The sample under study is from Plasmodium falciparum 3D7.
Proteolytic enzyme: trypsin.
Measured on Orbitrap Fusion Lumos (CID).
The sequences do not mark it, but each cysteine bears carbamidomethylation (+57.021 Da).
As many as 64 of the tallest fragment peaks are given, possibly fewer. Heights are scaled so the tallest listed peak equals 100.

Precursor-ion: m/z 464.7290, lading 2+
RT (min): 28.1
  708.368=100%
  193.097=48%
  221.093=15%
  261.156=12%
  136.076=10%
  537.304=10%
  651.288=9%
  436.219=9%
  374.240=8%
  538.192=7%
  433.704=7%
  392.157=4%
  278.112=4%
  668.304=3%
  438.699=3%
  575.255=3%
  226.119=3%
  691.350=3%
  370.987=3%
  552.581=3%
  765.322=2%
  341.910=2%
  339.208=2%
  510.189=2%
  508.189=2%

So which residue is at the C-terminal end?
The residue is lysine (K).

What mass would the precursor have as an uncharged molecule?
With 1.00728 as the proton mass, (m/z − 1.00728) × 2 = 927.443 Da.

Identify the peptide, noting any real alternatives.
GYGNYINK (0.99)

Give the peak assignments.
708.368: y6+
193.097: a2+
221.093: b2+
261.156: y2+
136.076: imm Y
537.304: y4+
436.219: y7++
374.240: y3+
538.192: b5-NH3+
392.157: b4+
278.112: b3+
668.304: b6+
765.322: b7-NH3+

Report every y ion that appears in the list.
y2, y3, y4, y6 and y7.

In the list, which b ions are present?
b2, b3, b4 and b6.

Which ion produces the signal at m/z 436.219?
The peak at m/z 436.219 is y7++: the last 7 residues (YGNYINK), charge 2+.